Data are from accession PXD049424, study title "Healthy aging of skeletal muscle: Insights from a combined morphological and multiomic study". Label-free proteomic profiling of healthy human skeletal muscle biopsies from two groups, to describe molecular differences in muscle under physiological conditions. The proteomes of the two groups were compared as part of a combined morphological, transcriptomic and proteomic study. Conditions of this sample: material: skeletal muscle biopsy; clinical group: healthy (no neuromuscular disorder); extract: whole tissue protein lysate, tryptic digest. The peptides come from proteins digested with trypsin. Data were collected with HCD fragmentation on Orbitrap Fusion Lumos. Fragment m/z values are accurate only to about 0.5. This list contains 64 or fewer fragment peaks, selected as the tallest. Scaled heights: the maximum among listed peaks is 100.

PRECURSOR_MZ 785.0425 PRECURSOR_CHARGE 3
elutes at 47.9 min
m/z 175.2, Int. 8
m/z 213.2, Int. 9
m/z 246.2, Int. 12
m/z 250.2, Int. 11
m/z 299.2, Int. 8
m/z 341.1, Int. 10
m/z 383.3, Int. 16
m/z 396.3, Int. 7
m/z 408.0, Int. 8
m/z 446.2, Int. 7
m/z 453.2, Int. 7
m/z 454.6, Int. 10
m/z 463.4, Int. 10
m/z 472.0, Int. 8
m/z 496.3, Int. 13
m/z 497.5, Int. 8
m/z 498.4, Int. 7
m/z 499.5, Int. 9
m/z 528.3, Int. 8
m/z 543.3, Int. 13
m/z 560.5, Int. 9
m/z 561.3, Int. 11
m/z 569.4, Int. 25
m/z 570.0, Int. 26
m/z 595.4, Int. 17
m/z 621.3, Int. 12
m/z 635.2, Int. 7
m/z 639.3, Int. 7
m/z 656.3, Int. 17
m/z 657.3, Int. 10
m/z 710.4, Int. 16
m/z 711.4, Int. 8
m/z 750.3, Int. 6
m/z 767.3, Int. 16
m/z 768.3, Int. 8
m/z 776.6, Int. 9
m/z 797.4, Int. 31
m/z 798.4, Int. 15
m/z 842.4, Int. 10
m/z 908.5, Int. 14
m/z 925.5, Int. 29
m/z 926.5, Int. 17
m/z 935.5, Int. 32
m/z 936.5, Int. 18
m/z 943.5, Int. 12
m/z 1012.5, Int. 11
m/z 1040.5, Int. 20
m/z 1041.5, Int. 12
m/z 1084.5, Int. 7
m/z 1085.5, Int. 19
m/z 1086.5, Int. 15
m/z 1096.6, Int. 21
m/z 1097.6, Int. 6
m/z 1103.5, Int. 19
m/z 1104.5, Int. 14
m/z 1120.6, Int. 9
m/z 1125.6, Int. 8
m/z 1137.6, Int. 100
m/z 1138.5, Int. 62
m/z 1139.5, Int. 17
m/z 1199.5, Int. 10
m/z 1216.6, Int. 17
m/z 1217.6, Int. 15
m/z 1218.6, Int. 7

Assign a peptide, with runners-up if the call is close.
NYLHQWTC[+57.0215]LPDQSDVIHAR (0.99)

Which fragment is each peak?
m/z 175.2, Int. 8 y1
m/z 213.2, Int. 9 unknown
m/z 246.2, Int. 12 y2
m/z 250.2, Int. 11 a2
m/z 299.2, Int. 8 unknown
m/z 341.1, Int. 10 unknown
m/z 383.3, Int. 16 y3
m/z 396.3, Int. 7 unknown
m/z 408.0, Int. 8 unknown
m/z 446.2, Int. 7 unknown
m/z 453.2, Int. 7 unknown
m/z 454.6, Int. 10 unknown
m/z 463.4, Int. 10 y8^2+ or b7-H2O^2+
m/z 472.0, Int. 8 unknown
m/z 496.3, Int. 13 y4
m/z 497.5, Int. 8 unknown
m/z 498.4, Int. 7 unknown
m/z 499.5, Int. 9 unknown
m/z 528.3, Int. 8 b4
m/z 543.3, Int. 13 unknown
m/z 560.5, Int. 9 y10-H2O^2+
m/z 561.3, Int. 11 unknown
m/z 569.4, Int. 25 y10^2+
m/z 570.0, Int. 26 unknown
m/z 595.4, Int. 17 y5
m/z 621.3, Int. 12 unknown
m/z 635.2, Int. 7 unknown
m/z 639.3, Int. 7 b5-NH3
m/z 656.3, Int. 17 b5
m/z 657.3, Int. 10 unknown
m/z 710.4, Int. 16 y6
m/z 711.4, Int. 8 y6 M+1
m/z 750.3, Int. 6 unknown
m/z 767.3, Int. 16 unknown
m/z 768.3, Int. 8 unknown
m/z 776.6, Int. 9 unknown
m/z 797.4, Int. 31 y7
m/z 798.4, Int. 15 y7 M+1
m/z 842.4, Int. 10 b6
m/z 908.5, Int. 14 y8-NH3
m/z 925.5, Int. 29 y8
m/z 926.5, Int. 17 unknown
m/z 935.5, Int. 32 unknown
m/z 936.5, Int. 18 unknown
m/z 943.5, Int. 12 b7
m/z 1012.5, Int. 11 unknown
m/z 1040.5, Int. 20 y9
m/z 1041.5, Int. 12 y9 M+1
m/z 1084.5, Int. 7 unknown
m/z 1085.5, Int. 19 b8-H2O
m/z 1086.5, Int. 15 unknown
m/z 1096.6, Int. 21 unknown
m/z 1097.6, Int. 6 unknown
m/z 1103.5, Int. 19 b8
m/z 1104.5, Int. 14 b8 M+1
m/z 1120.6, Int. 9 unknown
m/z 1125.6, Int. 8 unknown
m/z 1137.6, Int. 100 y10
m/z 1138.5, Int. 62 y10 M+1
m/z 1139.5, Int. 17 unknown
m/z 1199.5, Int. 10 unknown
m/z 1216.6, Int. 17 b9
m/z 1217.6, Int. 15 b9 M+1
m/z 1218.6, Int. 7 unknown